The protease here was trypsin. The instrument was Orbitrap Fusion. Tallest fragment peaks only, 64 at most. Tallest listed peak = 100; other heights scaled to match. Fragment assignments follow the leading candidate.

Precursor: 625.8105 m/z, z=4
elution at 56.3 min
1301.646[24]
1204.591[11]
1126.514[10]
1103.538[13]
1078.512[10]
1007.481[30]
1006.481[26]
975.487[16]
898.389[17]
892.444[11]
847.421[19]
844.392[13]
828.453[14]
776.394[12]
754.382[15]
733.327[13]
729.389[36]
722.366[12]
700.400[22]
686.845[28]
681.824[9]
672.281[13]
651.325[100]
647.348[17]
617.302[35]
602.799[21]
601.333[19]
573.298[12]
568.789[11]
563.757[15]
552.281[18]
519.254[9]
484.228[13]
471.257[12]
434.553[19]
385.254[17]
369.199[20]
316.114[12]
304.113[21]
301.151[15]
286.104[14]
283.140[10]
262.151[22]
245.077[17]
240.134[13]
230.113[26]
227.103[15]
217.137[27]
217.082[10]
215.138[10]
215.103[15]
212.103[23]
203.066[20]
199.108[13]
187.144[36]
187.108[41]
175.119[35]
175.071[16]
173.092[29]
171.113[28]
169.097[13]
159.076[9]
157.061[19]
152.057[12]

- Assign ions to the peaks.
  - b2, 171.113
- y1, 175.119
- internal ASA-H2O, 212.103
- internal ASA, 230.113
- b3-H2O, 240.134
- y2, 262.151
- internal ASAA, 301.151
- internal DEA, 316.114
- y12+++, 434.553
- b6, 471.257
- y4, 519.254
- y10++, 552.281
- y11++, 602.799
- y5, 647.348
- y12++, 651.325
- y13++, 686.845
- y14++, 722.366
- y6, 776.394
- y16++, 844.392
- y7, 847.421
- y8, 975.487
- y19-H2O++, 1006.481
- y10, 1103.538
- y11, 1204.591
- y12, 1301.646

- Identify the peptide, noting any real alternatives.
  VASAAALTQDEAAPTGAQAEKQESR
Estimated probability: 0.99

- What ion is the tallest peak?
  The signal at m/z 651.325 corresponds to y12++, namely the last 12 residues (PTGAQAEKQESR), charge 2+.

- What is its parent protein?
  Phosphate acyltransferase (plsX, Q5LQJ6, Ruegeria pomeroyi), residues 347 to 371.

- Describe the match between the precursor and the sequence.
  The expected m/z is 625.8123, making the error -2.9 ppm.

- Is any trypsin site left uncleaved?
  Cleavage was missed after K21, for a total of 1.